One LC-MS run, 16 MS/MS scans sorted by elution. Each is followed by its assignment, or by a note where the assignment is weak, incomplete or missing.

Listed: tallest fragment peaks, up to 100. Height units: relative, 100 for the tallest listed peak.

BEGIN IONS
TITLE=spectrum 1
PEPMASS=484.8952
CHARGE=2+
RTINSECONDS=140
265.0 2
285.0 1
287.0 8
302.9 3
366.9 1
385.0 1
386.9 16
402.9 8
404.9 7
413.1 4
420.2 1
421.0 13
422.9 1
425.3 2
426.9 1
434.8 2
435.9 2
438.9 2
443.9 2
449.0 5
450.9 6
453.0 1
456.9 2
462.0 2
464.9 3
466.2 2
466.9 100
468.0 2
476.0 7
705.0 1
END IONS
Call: unidentified

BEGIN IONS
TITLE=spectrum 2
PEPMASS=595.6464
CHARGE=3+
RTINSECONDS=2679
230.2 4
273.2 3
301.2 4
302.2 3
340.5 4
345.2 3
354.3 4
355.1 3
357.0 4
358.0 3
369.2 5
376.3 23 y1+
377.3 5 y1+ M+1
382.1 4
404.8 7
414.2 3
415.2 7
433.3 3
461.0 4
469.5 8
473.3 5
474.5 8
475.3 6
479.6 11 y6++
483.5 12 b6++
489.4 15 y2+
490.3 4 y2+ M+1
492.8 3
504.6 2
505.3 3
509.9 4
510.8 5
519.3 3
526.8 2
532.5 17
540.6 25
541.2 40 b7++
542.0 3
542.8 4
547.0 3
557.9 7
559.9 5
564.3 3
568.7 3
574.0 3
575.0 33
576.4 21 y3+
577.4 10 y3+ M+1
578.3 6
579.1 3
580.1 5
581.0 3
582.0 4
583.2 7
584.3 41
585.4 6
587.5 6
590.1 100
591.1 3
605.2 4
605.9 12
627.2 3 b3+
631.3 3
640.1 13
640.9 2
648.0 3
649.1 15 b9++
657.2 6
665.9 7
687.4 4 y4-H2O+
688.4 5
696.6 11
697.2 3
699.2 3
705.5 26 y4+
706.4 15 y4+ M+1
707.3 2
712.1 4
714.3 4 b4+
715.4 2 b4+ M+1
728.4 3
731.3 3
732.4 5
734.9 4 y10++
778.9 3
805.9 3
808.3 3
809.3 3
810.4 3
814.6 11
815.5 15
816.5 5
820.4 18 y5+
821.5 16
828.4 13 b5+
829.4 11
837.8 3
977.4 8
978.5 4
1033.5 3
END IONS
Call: (+229.16)-SYFSNHDESLK(+229.16)
P(correct): 98%

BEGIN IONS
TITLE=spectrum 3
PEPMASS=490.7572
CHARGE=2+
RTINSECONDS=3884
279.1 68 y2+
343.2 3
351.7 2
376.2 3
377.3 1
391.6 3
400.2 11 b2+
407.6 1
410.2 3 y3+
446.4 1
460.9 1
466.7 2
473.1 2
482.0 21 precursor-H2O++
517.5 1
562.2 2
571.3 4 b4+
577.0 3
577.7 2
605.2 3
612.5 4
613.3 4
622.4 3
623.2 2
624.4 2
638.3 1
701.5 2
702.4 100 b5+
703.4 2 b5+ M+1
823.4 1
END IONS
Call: (+229.16)-AVGNMPY
P(correct): 35%

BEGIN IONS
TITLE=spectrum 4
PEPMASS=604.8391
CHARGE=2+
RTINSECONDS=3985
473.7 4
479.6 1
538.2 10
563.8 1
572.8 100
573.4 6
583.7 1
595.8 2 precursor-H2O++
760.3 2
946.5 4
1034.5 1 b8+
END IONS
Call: (+229.16)-AATLM(+15.99)MLGR
P(correct): 45%
Lower-ranked matches: (+229.16)-AATLMM(+15.99)LGR [45%]
The peaks do not settle the modification site.

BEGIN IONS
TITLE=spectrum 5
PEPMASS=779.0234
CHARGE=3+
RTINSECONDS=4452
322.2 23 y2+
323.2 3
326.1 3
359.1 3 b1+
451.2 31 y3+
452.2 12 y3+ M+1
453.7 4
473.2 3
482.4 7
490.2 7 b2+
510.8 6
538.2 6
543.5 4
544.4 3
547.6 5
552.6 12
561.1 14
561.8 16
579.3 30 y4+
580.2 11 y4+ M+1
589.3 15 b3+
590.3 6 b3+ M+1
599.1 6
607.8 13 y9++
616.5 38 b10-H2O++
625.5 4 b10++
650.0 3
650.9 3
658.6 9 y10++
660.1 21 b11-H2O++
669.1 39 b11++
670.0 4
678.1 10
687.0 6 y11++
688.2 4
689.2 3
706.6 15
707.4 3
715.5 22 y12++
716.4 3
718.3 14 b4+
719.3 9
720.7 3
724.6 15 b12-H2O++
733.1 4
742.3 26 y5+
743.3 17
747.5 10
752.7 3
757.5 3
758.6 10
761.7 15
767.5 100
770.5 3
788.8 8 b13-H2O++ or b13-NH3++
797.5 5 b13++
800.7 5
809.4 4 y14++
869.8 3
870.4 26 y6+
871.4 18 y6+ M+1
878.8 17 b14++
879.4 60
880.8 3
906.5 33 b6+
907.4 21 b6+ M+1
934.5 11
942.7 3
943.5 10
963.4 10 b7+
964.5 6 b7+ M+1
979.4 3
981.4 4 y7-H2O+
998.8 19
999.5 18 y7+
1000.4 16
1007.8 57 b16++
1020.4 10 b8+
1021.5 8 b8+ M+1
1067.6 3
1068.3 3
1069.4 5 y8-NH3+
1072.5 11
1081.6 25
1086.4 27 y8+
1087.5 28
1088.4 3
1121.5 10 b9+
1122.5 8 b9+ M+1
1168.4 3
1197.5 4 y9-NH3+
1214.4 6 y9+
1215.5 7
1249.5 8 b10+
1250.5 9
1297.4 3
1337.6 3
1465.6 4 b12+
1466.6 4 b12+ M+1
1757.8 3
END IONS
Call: (+229.16)-EMVEGMGGTQSEQYQEFR
P(correct): 99%

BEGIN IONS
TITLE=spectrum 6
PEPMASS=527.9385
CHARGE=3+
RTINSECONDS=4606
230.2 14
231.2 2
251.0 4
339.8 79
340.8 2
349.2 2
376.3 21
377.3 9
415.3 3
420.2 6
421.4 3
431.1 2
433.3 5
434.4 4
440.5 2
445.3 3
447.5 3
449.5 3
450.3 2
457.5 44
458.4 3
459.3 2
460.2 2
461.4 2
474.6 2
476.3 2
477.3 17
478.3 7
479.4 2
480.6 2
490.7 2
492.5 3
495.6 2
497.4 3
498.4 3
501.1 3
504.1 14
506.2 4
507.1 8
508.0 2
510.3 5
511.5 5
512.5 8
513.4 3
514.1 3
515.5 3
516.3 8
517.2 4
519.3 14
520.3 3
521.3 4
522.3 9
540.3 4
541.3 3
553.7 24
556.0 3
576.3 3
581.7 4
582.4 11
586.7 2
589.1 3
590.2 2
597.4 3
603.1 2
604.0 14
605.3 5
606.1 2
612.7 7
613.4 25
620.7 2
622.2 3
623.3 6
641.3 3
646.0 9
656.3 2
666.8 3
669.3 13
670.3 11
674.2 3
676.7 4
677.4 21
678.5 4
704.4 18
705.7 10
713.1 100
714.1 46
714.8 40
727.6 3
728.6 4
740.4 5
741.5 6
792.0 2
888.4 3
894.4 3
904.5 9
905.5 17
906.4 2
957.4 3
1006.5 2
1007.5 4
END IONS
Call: none found

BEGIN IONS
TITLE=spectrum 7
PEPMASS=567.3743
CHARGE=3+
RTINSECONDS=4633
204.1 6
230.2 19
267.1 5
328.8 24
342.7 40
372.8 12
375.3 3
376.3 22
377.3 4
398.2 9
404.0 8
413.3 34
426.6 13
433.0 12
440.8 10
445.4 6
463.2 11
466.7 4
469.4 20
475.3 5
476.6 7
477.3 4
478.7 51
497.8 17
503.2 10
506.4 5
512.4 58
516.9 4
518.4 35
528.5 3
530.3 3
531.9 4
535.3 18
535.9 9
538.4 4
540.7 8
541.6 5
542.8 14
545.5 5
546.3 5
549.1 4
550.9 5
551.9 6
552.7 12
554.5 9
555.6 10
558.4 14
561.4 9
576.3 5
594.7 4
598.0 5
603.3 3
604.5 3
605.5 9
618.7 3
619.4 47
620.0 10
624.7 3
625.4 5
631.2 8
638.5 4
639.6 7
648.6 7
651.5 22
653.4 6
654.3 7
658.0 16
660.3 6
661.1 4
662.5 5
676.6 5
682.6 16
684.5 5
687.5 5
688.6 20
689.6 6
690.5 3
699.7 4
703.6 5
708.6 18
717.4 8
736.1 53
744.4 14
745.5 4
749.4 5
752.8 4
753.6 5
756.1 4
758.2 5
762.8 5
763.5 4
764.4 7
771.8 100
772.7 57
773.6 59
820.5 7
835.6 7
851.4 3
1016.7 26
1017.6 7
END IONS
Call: no peptide assigned

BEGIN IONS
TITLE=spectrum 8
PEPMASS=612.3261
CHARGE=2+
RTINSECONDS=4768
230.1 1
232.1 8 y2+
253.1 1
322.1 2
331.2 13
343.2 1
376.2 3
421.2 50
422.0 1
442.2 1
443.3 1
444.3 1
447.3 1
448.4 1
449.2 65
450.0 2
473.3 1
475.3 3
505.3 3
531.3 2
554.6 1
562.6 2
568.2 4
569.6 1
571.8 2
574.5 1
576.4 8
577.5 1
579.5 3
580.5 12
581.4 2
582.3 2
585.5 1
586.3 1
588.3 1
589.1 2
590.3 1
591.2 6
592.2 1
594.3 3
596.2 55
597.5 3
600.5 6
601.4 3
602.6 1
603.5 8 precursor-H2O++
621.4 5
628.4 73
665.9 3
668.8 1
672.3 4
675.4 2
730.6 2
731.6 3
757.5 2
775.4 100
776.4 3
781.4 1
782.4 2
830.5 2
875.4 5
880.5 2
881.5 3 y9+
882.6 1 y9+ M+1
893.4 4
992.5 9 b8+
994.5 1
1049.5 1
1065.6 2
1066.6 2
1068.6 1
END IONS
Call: (+229.16)-LTGTSSDTGR
P(correct): 45%

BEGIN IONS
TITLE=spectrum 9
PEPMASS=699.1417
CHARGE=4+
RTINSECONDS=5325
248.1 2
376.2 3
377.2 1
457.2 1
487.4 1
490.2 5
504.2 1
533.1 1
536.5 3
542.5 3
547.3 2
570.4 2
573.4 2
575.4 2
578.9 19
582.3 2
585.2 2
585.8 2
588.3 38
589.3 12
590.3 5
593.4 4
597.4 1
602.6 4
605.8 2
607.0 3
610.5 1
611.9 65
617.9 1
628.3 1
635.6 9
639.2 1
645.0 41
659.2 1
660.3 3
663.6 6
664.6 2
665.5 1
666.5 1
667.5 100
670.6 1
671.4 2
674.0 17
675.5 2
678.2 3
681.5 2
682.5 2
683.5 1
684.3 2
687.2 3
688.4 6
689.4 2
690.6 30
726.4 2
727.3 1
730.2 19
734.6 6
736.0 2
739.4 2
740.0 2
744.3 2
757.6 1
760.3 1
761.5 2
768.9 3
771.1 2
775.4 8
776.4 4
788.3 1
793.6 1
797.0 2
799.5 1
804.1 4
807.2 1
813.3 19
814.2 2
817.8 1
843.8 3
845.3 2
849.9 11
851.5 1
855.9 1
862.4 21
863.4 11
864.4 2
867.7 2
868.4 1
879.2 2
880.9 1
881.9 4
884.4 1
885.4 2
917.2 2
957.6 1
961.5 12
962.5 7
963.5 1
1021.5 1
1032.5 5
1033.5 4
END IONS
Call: no confident match

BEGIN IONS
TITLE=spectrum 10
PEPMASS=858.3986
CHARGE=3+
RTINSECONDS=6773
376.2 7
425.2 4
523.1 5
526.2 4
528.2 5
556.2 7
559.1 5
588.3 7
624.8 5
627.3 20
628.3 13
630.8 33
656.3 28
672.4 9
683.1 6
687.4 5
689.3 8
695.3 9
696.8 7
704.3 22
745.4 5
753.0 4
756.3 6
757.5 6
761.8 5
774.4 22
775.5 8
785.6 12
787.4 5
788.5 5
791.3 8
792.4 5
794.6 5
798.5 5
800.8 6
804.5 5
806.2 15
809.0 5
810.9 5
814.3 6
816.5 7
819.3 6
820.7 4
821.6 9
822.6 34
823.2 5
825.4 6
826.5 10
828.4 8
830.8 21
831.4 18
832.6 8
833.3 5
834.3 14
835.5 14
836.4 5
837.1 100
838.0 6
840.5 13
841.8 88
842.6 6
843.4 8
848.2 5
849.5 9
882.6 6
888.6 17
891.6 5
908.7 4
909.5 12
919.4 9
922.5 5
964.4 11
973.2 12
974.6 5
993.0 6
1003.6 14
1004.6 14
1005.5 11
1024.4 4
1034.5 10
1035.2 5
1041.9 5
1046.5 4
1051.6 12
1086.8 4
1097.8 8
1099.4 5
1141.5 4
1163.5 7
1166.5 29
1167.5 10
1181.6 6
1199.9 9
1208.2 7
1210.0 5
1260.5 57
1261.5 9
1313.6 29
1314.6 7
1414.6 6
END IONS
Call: no reliable match

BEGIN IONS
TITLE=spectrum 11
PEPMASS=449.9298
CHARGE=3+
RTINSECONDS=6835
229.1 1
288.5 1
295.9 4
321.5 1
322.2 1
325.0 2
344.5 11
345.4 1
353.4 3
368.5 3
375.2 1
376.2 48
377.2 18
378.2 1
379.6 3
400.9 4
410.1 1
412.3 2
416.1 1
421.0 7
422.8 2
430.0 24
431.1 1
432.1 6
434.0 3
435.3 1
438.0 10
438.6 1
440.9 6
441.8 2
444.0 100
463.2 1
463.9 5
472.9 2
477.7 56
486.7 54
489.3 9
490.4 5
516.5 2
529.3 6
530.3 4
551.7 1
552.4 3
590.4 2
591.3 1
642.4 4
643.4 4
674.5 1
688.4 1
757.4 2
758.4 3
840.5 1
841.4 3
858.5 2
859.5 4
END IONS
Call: unassigned

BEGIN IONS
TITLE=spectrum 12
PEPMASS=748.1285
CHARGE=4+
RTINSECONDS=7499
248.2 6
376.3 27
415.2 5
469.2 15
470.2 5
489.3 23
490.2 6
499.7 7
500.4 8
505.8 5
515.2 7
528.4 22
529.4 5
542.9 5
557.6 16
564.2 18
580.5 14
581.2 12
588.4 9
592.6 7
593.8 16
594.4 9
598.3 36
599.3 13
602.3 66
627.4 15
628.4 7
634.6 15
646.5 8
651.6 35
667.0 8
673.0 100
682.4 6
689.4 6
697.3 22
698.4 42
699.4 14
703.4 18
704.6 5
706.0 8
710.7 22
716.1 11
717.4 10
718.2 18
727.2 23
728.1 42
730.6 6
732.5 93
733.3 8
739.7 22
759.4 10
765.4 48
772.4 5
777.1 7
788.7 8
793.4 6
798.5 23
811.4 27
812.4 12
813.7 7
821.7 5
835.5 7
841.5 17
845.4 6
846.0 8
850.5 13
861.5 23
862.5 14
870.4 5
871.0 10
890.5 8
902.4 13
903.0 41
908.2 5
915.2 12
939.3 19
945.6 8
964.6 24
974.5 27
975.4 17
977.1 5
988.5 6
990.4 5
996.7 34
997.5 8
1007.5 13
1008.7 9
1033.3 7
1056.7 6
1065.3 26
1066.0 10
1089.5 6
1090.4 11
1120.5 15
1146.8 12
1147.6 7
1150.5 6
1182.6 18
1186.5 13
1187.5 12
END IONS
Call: none found

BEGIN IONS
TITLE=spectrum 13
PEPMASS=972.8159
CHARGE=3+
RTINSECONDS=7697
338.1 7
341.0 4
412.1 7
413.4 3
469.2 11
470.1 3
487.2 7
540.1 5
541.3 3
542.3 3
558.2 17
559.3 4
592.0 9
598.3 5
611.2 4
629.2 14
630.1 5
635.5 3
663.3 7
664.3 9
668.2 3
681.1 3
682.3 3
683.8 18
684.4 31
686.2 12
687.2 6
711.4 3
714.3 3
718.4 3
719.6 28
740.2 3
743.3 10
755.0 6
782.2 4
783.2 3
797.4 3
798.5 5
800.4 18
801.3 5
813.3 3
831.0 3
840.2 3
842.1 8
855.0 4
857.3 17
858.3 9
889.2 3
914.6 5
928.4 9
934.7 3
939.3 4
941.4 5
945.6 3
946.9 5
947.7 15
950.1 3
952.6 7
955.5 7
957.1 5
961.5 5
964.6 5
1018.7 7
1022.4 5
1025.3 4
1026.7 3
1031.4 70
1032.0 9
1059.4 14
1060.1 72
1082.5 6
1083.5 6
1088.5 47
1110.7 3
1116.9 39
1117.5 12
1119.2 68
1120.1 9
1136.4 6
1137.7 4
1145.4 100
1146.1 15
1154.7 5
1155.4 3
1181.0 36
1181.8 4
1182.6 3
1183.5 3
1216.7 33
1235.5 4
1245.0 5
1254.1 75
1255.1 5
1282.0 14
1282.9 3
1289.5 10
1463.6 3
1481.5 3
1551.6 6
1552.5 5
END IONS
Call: unidentified

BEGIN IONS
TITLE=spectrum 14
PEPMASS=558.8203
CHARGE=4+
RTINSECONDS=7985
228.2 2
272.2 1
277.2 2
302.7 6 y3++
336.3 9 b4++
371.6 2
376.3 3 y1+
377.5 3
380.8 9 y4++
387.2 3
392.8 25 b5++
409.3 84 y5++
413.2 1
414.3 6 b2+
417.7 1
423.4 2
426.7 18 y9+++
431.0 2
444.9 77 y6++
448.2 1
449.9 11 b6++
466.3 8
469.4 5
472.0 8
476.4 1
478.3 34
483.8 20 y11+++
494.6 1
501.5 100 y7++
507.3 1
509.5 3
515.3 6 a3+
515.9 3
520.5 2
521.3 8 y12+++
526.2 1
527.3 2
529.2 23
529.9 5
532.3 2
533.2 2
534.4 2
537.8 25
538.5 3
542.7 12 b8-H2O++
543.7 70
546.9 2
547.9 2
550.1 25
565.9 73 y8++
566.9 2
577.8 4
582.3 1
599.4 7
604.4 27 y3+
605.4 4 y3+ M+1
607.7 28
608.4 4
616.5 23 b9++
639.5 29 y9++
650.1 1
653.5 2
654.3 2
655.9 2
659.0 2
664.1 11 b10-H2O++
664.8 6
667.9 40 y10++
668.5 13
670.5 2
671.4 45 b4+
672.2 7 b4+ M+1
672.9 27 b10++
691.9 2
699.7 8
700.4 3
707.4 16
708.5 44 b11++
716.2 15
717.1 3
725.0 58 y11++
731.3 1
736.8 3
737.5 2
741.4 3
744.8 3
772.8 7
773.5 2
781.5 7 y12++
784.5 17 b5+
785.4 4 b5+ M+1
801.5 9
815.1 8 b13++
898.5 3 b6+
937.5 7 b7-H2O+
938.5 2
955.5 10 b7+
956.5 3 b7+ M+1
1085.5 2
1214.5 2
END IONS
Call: (+229.16)-ALEQLNGFELAGRPMK(+229.16)
P(correct): 99%

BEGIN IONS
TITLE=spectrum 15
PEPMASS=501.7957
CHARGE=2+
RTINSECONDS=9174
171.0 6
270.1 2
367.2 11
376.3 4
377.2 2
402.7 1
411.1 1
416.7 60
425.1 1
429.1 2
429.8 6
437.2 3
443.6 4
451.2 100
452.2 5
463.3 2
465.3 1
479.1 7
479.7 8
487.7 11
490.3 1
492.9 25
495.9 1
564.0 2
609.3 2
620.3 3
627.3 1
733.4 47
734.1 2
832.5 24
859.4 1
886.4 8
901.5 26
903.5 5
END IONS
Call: none found

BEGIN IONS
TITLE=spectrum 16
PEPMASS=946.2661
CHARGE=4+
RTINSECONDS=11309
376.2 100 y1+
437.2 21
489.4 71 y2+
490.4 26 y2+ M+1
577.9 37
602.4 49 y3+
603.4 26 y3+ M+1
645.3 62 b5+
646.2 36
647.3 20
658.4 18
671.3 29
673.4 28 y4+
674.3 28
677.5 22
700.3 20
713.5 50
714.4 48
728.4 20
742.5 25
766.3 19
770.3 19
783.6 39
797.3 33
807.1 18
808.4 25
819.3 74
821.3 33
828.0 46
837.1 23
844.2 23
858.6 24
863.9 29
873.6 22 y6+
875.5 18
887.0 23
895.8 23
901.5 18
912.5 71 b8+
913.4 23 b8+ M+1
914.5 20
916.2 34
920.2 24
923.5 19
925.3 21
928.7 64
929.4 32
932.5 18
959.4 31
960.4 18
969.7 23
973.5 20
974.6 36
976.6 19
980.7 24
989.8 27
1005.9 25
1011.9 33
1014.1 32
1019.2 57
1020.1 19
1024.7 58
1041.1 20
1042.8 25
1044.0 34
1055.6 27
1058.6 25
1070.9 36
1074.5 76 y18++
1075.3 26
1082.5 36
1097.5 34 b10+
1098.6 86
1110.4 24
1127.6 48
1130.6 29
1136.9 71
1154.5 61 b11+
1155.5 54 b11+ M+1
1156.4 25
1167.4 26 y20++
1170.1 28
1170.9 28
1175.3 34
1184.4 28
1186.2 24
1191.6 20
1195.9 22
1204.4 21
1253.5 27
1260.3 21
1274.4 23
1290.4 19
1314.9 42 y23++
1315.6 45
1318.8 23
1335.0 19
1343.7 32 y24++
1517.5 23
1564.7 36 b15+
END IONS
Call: (+229.16)-LGGGMPGLGQGPPTDAPAVDTAEQVYISSLALLK(+229.16)
P(correct): 98%

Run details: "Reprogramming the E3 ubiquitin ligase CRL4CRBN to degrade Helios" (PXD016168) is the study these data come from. Source organism: Homo sapiens. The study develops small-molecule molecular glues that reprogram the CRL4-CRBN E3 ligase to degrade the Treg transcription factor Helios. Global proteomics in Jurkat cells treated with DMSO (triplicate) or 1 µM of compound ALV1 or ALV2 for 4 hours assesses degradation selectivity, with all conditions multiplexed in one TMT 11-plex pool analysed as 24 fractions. Experimental condition: run type: fraction series; strain: Jurkat; material: cells; health: T-cell acute lymphoblastic leukemia cell line; time: 4 hours; tmt channels: vehicle (DMSO) x3, ALV1 1 µM, ALV2 1 µM; fraction: 6. Proteins were cut into peptides with trypsin. How were the spectra acquired? On Orbitrap Fusion Lumos, using CID. MS2 resolution: low (0.5 m/z tolerance).